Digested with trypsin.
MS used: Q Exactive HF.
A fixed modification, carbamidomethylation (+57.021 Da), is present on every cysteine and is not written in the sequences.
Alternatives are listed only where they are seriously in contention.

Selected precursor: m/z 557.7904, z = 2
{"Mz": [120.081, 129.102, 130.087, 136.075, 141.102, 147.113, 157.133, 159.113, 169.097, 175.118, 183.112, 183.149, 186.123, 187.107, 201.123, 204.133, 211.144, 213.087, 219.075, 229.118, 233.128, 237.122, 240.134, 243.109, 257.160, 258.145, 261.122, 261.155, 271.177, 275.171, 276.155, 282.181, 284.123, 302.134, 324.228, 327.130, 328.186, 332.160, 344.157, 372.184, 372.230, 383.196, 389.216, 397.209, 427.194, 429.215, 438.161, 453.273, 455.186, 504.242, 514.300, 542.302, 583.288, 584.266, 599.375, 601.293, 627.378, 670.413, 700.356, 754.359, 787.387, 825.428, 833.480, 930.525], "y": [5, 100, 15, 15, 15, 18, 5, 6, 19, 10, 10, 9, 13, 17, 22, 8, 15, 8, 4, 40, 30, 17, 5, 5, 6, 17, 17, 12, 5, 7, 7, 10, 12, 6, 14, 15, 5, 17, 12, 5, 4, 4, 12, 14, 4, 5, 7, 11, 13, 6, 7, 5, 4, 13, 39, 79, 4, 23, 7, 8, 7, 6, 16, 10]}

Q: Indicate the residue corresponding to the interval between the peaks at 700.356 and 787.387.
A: Taking the difference yields 87.031, in agreement with serine (S), residue mass 87.032.

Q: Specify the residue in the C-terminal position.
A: Lysine (K).

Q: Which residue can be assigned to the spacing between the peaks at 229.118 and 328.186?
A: The spacing comes out at 99.068. That corresponds to valine (V), residue mass 99.068.

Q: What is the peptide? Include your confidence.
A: IDVSVPDNQK (99%)

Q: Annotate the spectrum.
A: y1-H2O = 129.10, y1-NH3 = 130.09, y1 = 147.11, a2 = 201.12, b2 = 229.12, y2-H2O = 257.16, y2-NH3 = 258.15, y2 = 275.17, DVS-H2O internal = 284.12, DVS internal = 302.13, PDN internal = 327.13, b3 = 328.19, y3-NH3 = 372.18, y3 = 389.22, b4-H2O = 397.21, PDNQ internal = 455.19, y4 = 504.24, y5-H2O = 583.29, y5-NH3 = 584.27, y5 = 601.29, y6 = 700.36, y7 = 787.39
Probably mixed in: GKPYAPLLEK/2 at m/z 558.33, with b2 = 186.12, y2 = 276.16, y5 = 599.38, y6 = 670.41, y7 = 833.48, y8 = 930.53